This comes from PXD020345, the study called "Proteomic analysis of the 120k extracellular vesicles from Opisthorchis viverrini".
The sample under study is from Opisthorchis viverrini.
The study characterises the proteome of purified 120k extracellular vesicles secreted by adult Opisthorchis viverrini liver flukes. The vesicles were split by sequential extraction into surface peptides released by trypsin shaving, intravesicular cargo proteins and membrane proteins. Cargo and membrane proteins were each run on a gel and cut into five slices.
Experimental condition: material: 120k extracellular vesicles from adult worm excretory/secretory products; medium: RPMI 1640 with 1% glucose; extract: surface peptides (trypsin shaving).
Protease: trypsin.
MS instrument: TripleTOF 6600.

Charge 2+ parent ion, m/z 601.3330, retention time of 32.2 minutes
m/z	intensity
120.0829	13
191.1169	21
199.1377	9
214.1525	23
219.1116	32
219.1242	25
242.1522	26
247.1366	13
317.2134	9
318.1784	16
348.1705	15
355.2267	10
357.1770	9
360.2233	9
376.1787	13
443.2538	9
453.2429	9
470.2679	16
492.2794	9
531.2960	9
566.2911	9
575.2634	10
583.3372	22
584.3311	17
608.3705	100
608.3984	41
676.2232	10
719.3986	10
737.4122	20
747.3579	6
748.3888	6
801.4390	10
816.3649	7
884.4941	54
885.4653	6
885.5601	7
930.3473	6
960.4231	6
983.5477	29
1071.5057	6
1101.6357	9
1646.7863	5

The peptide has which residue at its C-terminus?
Residue: lysine (K).

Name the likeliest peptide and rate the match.
AFVFEPPPGIK
Chance of being right: 0.99

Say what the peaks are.
317.21 = y3+, 608.37 = y6+, 737.41 = y7+, 884.49 = y8+, 983.55 = y9+, 492.28 = y9++, 219.11 = b2+, 318.18 = b3+, 719.40 = y7-H2O+, 191.12 = a2+, 120.08 = Imm-F

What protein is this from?
Dynein heavy chain, cytoplasmic (X801_01302, A0A1S8X8M4), residues 4274 to 4284.

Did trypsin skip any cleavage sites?
None present.

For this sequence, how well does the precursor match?
The theoretical m/z is 601.3344, which gives an error of -2.4 ppm.

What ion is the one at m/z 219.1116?
The ion at m/z 219.1116 is b2+, corresponding to the first 2 residues (AF), charge 1+.